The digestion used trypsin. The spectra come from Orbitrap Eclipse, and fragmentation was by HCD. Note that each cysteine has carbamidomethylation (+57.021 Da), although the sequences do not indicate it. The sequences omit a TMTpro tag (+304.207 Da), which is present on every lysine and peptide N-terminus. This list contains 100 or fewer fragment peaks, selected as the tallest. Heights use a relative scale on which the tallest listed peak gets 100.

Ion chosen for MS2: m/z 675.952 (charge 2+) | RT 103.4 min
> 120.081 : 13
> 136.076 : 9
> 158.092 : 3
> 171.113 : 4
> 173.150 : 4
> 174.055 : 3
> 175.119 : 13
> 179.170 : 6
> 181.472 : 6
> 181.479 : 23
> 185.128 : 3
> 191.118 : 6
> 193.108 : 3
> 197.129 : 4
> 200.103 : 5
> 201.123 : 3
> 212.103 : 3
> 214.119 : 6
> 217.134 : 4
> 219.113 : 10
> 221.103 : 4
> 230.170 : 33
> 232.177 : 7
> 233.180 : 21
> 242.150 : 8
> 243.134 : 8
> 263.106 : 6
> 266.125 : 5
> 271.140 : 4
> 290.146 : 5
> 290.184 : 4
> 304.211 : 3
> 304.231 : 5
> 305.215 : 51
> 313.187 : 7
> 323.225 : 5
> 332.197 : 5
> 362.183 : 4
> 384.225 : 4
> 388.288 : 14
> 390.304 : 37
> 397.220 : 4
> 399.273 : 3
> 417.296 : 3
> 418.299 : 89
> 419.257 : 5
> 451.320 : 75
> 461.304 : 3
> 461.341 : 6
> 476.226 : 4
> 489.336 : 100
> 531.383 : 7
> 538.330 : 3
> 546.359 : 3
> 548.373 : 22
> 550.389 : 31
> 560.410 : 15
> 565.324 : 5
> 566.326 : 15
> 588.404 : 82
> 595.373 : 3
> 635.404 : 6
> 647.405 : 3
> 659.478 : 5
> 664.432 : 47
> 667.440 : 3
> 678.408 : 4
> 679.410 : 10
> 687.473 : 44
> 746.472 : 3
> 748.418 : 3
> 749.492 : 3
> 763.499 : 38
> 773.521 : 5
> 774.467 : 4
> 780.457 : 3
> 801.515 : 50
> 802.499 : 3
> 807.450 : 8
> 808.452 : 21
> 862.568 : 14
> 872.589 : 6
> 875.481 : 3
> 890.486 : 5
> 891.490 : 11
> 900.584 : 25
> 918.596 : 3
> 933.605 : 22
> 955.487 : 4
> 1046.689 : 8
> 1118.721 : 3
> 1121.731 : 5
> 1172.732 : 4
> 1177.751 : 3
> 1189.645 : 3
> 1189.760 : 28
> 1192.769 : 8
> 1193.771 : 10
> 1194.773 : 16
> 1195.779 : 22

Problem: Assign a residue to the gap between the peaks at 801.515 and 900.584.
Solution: Observed 99.069, residue mass 99.068, matched to valine (V).

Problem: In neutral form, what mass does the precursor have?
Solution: 1349.889 Da, which is the difference m/z − 1.00728 multiplied by 2.

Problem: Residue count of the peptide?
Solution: Peptide length = 7 residues.

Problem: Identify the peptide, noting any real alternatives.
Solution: LAVVNVK
Assignment confidence: 0.99
Not ruled out: none in contention

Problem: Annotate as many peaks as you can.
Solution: 451.320 [y1]; 550.389 [y2]; 664.432 [y3]; 763.499 [y4]; 862.568 [y5]; 933.605 [y6]; 418.299 [b1]; 489.336 [b2]; 588.404 [b3]; 687.473 [b4]; 801.515 [b5]; 900.584 [b6]; 647.405 [y3-NH3]; 746.472 [y4-NH3]; 390.304 [a1]; 461.341 [a2]; 560.410 [a3]; 659.478 [a4]; 773.521 [a5]; 872.589 [a6]; 667.440 [prec-NH3(2+)]; 171.113 [AV internal]; 214.119 [VN internal]; 313.187 [VVN internal]; 384.225 [AVVN internal]; 305.215 [intact tag]
Further peaks fit a co-eluting peptide: NFLEM(+15.99)HQL (2+), giving 397.220 [y3]; 566.326 [b2]; 679.410 [b3]; 808.452 [b4]; 955.487 [b5]